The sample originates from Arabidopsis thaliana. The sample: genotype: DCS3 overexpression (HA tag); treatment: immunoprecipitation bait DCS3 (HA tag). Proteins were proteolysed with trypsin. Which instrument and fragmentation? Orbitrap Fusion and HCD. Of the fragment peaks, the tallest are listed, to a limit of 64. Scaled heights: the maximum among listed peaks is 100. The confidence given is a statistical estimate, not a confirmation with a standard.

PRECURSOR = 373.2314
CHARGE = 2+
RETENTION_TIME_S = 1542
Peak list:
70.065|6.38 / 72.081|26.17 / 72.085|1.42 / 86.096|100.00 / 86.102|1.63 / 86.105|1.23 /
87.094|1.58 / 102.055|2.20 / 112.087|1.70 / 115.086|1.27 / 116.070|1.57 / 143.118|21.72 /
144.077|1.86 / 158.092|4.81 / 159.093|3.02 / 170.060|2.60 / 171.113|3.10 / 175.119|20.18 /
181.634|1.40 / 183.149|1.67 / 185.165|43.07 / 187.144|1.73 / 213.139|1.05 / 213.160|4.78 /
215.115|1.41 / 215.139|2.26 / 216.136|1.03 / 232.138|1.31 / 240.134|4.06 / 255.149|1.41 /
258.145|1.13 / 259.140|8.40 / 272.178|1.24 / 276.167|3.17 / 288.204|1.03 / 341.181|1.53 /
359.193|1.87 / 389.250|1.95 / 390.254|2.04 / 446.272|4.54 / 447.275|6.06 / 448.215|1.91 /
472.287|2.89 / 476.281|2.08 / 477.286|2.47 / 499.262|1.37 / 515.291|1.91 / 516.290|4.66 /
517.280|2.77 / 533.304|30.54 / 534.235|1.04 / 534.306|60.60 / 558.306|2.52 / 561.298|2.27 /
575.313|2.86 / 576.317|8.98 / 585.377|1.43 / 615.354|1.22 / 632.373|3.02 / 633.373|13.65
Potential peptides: {"LVGSLTR": "98%"}
Modified residues: none | Calculated monoisotopic mass: 744.4494 Da | Explained intensity: 59% | Bond coverage: 6 of 6 | Observed mass: 744.448 Da
Assignments: 175.119: y1, 276.167: y2, 389.250: y3, 476.281: y4, 533.304: y5, 632.373: y6, 213.160: b2, 158.092: y1-NH3, 259.140: y2-NH3, 515.291: y5-H2O, 185.165: a2, 187.144: internal LT-CO, 215.139: internal LT, 240.134: internal GSL-H2O, 258.145: internal GSL, 359.193: internal GSLT, 72.081: immonium V, 86.096: immonium L/I, 112.087: immonium R-NH3